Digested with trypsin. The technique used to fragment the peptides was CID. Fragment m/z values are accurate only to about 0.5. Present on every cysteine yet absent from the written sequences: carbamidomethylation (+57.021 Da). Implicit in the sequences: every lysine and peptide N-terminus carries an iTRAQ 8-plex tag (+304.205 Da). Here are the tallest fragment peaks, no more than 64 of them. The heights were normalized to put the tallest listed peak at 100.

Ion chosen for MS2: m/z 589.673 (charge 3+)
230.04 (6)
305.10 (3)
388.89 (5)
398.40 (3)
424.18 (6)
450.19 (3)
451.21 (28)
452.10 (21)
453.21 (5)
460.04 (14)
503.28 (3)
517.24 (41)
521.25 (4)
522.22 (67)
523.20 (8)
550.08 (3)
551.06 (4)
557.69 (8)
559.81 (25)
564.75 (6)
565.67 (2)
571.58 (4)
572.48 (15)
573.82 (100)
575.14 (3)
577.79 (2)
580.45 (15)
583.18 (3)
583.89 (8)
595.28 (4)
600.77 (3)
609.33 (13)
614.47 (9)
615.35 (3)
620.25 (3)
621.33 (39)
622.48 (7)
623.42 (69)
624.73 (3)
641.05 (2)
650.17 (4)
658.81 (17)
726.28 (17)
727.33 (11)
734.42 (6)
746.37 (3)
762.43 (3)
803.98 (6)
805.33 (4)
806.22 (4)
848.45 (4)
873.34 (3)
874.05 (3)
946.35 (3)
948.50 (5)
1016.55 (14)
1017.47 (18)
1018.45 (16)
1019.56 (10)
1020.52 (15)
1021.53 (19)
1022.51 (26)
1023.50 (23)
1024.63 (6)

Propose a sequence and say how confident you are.
FQSHDNLVAK
Match probability: 0.99

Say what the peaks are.
451.21: y1
522.22: y2
621.33: y3
734.42: y4
848.45: y5
460.04: b5^2
517.24: b6^2
573.82: b7^2
623.42: b8^2
614.47: b8-H2O^2
424.18: a1
658.81: b9^2 or y9^2
583.89: prec-H2O^3
523.20: y2+i
622.48: y3+i

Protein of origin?
Intracellular protein transport protein USO1 (USO1, P25386), residues 950 to 959.